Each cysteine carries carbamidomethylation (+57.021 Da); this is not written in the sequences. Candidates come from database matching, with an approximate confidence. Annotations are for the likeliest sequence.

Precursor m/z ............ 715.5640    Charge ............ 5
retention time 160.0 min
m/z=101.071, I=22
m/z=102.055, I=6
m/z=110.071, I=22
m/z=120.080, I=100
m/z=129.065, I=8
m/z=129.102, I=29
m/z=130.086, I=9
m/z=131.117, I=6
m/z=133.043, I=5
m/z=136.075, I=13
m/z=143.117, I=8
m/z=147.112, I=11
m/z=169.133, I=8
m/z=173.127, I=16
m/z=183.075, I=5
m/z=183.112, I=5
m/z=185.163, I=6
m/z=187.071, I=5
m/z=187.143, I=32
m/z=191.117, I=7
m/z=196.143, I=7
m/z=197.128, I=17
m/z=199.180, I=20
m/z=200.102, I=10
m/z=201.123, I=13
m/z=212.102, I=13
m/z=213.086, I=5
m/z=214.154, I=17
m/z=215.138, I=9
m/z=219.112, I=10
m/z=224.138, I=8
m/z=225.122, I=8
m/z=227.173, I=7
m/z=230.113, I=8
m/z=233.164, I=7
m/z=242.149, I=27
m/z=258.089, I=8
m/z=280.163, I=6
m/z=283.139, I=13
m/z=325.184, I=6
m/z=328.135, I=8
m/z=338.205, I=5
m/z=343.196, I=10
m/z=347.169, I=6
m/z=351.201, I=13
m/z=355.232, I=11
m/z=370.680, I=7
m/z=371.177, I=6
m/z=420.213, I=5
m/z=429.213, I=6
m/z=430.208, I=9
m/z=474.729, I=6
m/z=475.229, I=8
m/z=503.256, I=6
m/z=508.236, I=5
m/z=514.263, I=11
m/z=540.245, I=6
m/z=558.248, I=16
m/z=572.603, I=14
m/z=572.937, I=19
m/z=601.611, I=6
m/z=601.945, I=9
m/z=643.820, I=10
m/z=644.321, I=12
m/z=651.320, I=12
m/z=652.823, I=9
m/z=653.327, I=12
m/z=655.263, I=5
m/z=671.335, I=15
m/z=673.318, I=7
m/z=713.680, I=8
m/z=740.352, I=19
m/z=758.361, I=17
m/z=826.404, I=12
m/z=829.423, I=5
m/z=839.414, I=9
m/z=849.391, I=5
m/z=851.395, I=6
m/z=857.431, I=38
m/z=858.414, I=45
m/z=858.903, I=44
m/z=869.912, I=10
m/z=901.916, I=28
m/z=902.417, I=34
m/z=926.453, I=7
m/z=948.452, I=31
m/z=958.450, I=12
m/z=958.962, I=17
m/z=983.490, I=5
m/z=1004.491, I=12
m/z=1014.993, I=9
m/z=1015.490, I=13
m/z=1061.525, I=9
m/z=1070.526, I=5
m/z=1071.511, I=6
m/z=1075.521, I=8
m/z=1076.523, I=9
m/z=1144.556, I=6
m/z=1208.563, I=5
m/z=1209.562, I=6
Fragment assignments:
m/z 120.080: imm(F)
m/z 858.414: y14++
m/z 857.431: b9+
m/z 902.417: y15++ iso1
m/z 187.143: int(IT-CO)
m/z 948.452: y8+
m/z 129.102: y1-H2O+
m/z 901.916: y15++
m/z 242.149: int(QI)
m/z 110.071: imm(H)
m/z 101.071: imm(Q)
m/z 199.180: int(LL-CO)
m/z 572.937: y14+++ iso1
m/z 740.352: b8-H2O+
m/z 758.361: b8+
m/z 197.128: int(IT-H2O)
m/z 214.154: int(QI-CO)
m/z 558.248: b6+
m/z 173.127: int(LS-CO)
m/z 671.335: b7+
m/z 572.603: y14+++
m/z 1015.490: y17++ iso1
m/z 136.075: imm(Y)
m/z 201.123: int(LS)
m/z 351.201: y3+
m/z 826.404: y14-CH4SO++
m/z 1004.491: b10+
m/z 653.327: b7-H2O+
m/z 651.320: y5+
m/z 958.450: y16++
m/z 514.263: y4+
m/z 147.112: y1+
m/z 219.112: int(FA)
m/z 869.912: y15-CH4SO++
m/z 343.196: int(QIT)
m/z 1076.523: b11+ iso1
m/z 1014.993: y17++
m/z 839.414: b9-H2O+
m/z 601.945: y15+++ iso1
m/z 130.086: y1-NH3+
m/z 1061.525: y9+
m/z 215.138: int(IT)
m/z 1075.521: b11+
m/z 258.089: int(PC)
m/z 370.680: b8-H2O++
m/z 191.117: int(FA-CO)
m/z 227.173: int(LL)
m/z 926.453: y16-CH4SO++
m/z 673.318: y11++
m/z 429.213: b5+
m/z 601.611: y15+++
m/z 540.245: y13+++
m/z 474.729: y8++
m/z 371.177: b8-NH3++
m/z 102.055: imm(E)
m/z 851.395: y7+
m/z 325.184: int(QIT-H2O)
m/z 1209.562: y10+ iso1
m/z 420.213: b9-H2O++
m/z 133.043: imm(C(cam))
m/z 1208.563: y10+
m/z 849.391: y14-H2O++
m/z 187.071: int(GE)
m/z 655.263: int(PCLHM[Oxidation])
m/z 183.112: int(LS-H2O)
Possible sequences:
1) KGGEGELSVFAKQITLLSPCLHM[Oxidation]LPAEHYGFK: 90%
Formula: C162H253N41O46S2
Monoisotopic mass: 3572.8160 Da
Share of listed intensity explained: 75%
Protein: Lysine--tRNA ligase (DASC09_045030, A0AAV5QQV0)

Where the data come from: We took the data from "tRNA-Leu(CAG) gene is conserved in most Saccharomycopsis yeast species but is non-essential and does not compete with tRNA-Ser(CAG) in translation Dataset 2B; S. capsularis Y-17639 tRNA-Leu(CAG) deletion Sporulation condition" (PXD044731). The origin of the sample is Saccharomycopsis capsularis. The sample: strain: NRRL Y-17639; genotype: tRNA-Leu(CAG) deletion; material: cells; treatment: sporulation condition; medium: YM agar; time: 24 days at 25 °C. The protein sample was treated with trypsin for digestion. The instrument was Q Exactive, and the fragmentation method was HCD.